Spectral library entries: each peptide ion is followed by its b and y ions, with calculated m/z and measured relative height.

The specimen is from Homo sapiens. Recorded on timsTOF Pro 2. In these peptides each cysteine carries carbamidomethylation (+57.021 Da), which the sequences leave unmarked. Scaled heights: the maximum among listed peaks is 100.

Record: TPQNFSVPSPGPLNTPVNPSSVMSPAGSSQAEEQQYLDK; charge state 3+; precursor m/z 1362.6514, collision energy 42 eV
375.224 ... 71 = y3
538.287 ... 83 = y4
588.278 ... 90 = b5
666.346 ... 92 = y5
675.310 ... 86 = b6
774.378 ... 64 = b7
794.404 ... 100 = y6
869.400 ... 81 = y16++
958.463 ... 56 = b9
1052.490 ... 67 = y8
1120.013 ... 78 = y21++
1177.034 ... 92 = y22++
1537.765 ... 74 = b15
1564.746 ... 68 = y30++

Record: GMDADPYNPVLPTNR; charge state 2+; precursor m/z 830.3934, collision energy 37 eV
304.096 ... 42 = b3
375.133 ... 43 = b4
487.262 ... 55 = y4
490.160 ... 33 = b5
587.213 ... 32 = b6
600.346 ... 12 = y5
699.415 ... 46 = y6
750.276 ... 55 = b7
796.468 ... 100 = y7
864.319 ... 48 = b8
910.510 ... 41 = y8
961.372 ... 13 = b9
1060.440 ... 22 = b10
1073.574 ... 71 = y9
1170.627 ... 28 = y10
1173.525 ... 36 = b11
1285.654 ... 11 = y11

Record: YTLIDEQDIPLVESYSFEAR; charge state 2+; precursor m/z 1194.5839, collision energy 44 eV
491.286 ... 100 = b4
863.415 ... 45 = b7
978.441 ... 58 = b8
988.437 ... 35 = y8
1091.526 ... 43 = b9
1297.642 ... 49 = y11

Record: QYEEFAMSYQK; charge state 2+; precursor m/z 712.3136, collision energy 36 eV
292.129 ... 56 = b2
421.172 ... 34 = b3
438.235 ... 43 = y3
525.267 ... 50 = y4
550.214 ... 100 = b4
656.307 ... 51 = y5
727.344 ... 66 = y6
874.413 ... 33 = y7
1003.455 ... 37 = y8
1132.498 ... 33 = y9
1295.561 ... 32 = y10

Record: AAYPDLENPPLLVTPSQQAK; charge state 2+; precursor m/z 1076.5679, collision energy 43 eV
518.225 ... 22 = b5
561.299 ... 44 = y5
631.309 ... 68 = b6
658.352 ... 100 = y6
759.400 ... 53 = y7
760.351 ... 49 = b7
858.468 ... 9 = y8
874.394 ... 54 = b8
971.552 ... 53 = y9
1181.584 ... 33 = b11
1181.689 ... 21 = y11
1278.742 ... 54 = y12
1393.736 ... 24 = b13
1521.827 ... 49 = y14
1634.911 ... 48 = y15

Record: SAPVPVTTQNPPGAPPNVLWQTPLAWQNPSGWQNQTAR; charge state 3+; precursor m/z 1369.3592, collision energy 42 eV
355.198 ... 100 = b4
475.262 ... 55 = y4
551.319 ... 49 = b6
589.305 ... 27 = y5
652.366 ... 50 = b7
927.456 ... 63 = y16++
960.465 ... 28 = y8
977.980 ... 61 = y17++
995.516 ... 64 = b10
1135.048 ... 58 = y19++
1144.549 ... 63 = y10
1258.592 ... 26 = y11
1317.680 ... 35 = b14
1386.651 ... 92 = y12
1395.199 ... 40 = y24++
1414.733 ... 32 = b15
1556.281 ... 50 = y28++
1572.730 ... 20 = y13
1613.302 ... 43 = y29++

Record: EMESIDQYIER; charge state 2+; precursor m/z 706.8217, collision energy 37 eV
261.090 ... 59 = b2
304.162 ... 45 = y2
417.246 ... 77 = y3
580.309 ... 85 = y4
590.249 ... 43 = b5
708.367 ... 95 = y5
823.394 ... 94 = y6
936.479 ... 55 = y7
1023.511 ... 97 = y8
1152.553 ... 100 = y9

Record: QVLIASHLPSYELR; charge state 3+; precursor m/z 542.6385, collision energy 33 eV
288.203 ... 22 = y2
341.218 ... 23 = b3
454.302 ... 21 = b4
580.309 ... 19 = y4
586.807 ... 23 = y10++
667.341 ... 23 = y5
764.394 ... 100 = y6
877.478 ... 29 = y7
1014.537 ... 4 = y8
1101.569 ... 7 = y9
1172.606 ... 12 = y10

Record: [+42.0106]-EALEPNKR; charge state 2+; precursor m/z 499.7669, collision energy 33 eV
417.257 ... 70 = y3
485.224 ... 100 = b4
643.352 ... 69 = y5
696.320 ... 47 = b6
756.436 ... 44 = y6
827.473 ... 81 = y7